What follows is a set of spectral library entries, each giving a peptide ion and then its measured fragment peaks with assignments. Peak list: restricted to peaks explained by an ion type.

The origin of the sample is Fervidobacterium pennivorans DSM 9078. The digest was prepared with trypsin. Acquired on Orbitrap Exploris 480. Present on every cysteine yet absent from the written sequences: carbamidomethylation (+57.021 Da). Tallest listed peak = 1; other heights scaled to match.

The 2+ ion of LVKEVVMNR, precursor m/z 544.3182
[175.12, 0.129] y1,[185.16, 0.517] a2,[213.16, 0.105] b2,[228.17, 0.070] int VK,
[229.12, 0.023] int EV,[240.13, 0.096] int KE-H2O,[258.14, 0.053] int KE,[272.14, 0.043] y2-NH3,
[289.16, 0.038] y2,[328.19, 0.027] int EVV,[339.20, 0.022] int VKE-H2O,[357.21, 0.056] int VKE,
[403.18, 0.041] y3-NH3,[420.20, 0.116] y3,[429.73, 0.127] y7-NH3++,[438.24, 0.455] y7++,
[452.29, 0.025] b4-H2O,[456.28, 0.030] int VKEV,[470.30, 0.087] b4,[487.78, 0.071] y8++,
[519.27, 0.280] y4,[618.34, 0.578] y5,[729.37, 0.065] y6-H2O,[730.35, 0.045] y6-NH3,
[747.38, 1.000] y6,[858.45, 0.048] y7-NH3,[875.48, 0.740] y7,[974.54, 0.058] y8
Probability correct: 99%

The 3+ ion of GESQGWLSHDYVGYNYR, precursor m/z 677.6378
[136.08, 0.883] Imm-Y,[159.08, 1.000] a2,[159.09, 0.216] Imm-W,[175.12, 0.272] y1,
[187.07, 0.841] b2,[273.12, 0.280] int SQG,[593.77, 0.339] y9++,[637.28, 0.317] y10++,
[672.31, 0.988] y5,[693.82, 0.206] y11++,[771.38, 0.452] y6,[815.37, 0.457] y13++,
[870.90, 0.265] y14-NH3++,[934.44, 0.594] y7,[1049.47, 0.780] y8,[1186.53, 0.352] y9,
[1273.56, 0.526] y10,[1386.64, 0.177] y11
Probability correct: 99%

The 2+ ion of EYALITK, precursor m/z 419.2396
[129.10, 0.552] y1-H2O,[130.09, 0.257] y1-NH3,[136.08, 0.693] Imm-Y,[147.11, 0.599] y1,
[157.13, 0.182] int AL-CO,[185.13, 0.168] int AL,[187.14, 0.061] int IT-CO,[197.13, 0.025] int IT-H2O,
[199.18, 0.058] int LI-CO,[207.11, 0.030] int YA-CO,[215.14, 0.119] int IT,[227.18, 0.041] int LI,
[230.15, 0.198] y2-H2O,[235.11, 0.087] int YA,[248.16, 1.000] y2,[265.12, 0.393] a2,
[275.10, 0.113] b2-H2O,[293.11, 0.028] b2,[298.21, 0.052] int ALI,[343.23, 0.034] y3-H2O,
[346.14, 0.135] b3-H2O,[348.19, 0.035] int YAL,[361.24, 0.581] y3,[399.26, 0.053] int ALIT,
[459.23, 0.023] b4-H2O,[474.33, 0.293] y4,[527.35, 0.026] y5-H2O,[545.37, 0.521] y5,
[708.43, 0.047] y6
Probability correct: 99%

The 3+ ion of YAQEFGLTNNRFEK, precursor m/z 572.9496
[120.08, 0.197] Imm-F,[129.10, 0.120] y1-H2O,[130.09, 0.054] y1-NH3,[136.08, 1.000] Imm-Y,
[147.11, 0.085] y1,[200.10, 0.105] int AQ,[207.11, 0.396] a2,[230.11, 0.046] int QE-CO,
[235.11, 0.122] b2,[240.10, 0.036] int QE-H2O,[258.11, 0.076] int QE,[258.15, 0.031] y2-H2O,
[329.14, 0.046] int AQE,[363.17, 0.031] b3,[454.73, 0.052] y7++,[511.27, 0.031] y8++,
[539.78, 0.106] y9++,[613.32, 0.133] y10++,[668.83, 0.059] y11-H2O++,[669.33, 0.061] y11-NH3++,
[677.84, 0.062] y11++,[693.37, 0.034] y5,[732.86, 0.061] y12-H2O++,[733.36, 0.155] y12-NH3++,
[741.87, 0.029] y12++,[777.39, 0.055] y13++,[807.41, 0.094] y6,[891.44, 0.039] y7-NH3,
[908.46, 0.203] y7,[1021.54, 0.042] y8,[1061.54, 0.027] y9-NH3,[1078.57, 0.153] y9,
[1225.63, 0.103] y10,[1354.66, 0.038] y11
Probability correct: 99%